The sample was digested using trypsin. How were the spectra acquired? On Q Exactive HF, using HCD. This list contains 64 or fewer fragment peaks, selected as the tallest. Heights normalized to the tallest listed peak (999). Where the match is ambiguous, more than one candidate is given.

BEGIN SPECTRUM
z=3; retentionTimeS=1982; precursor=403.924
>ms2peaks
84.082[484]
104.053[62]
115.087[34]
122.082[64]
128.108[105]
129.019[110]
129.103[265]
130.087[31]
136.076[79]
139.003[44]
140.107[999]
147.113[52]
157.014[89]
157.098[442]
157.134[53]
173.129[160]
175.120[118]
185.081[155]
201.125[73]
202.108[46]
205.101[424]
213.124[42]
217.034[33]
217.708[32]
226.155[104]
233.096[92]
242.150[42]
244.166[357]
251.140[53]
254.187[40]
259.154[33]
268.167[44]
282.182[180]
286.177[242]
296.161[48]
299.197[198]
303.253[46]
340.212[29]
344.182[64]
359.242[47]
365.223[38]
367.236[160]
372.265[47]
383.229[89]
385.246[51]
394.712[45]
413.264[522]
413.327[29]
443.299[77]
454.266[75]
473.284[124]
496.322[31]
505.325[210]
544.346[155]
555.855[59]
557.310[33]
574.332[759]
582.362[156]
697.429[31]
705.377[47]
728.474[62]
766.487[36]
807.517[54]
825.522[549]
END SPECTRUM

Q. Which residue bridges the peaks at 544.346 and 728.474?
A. The spacing comes out at 184.128. That corresponds to lysine (K) with propionylation, residue mass 184.121.

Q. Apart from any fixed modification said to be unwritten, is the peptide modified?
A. Yes, record propionylation on K3 and propionylation on K5.

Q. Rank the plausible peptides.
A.
- VTK[Propionyl]PK[Propionyl]TAKPK (90%)

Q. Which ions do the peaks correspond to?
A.
84.082 imm K-NH3
129.103 y1-H2O
130.087 y1-NH3
147.113 y1
173.129 a2
201.125 b2
226.155 y2-H2O
244.166 y2
365.223 internal-TK[Propionyl]P-H2O
367.236 b3-H2O
372.265 y3
383.229 internal-TK[Propionyl]P
385.246 b3
413.264 y7++
443.299 y4
454.266 internal-PK[Propionyl]TA
496.322 y8-H2O++
505.325 y8++
544.346 y5
555.855 y9++
582.362 internal-PK[Propionyl]TAK
728.474 y6
807.517 y7-H2O
825.522 y7

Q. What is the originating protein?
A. Histone H1.1 (H1-1, Q02539), residues 199 to 208.

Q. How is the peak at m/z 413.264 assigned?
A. m/z 413.264 = y7++; the last 7 residues (PKTAKPK), charge 2+.

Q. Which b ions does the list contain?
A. b2 and b3.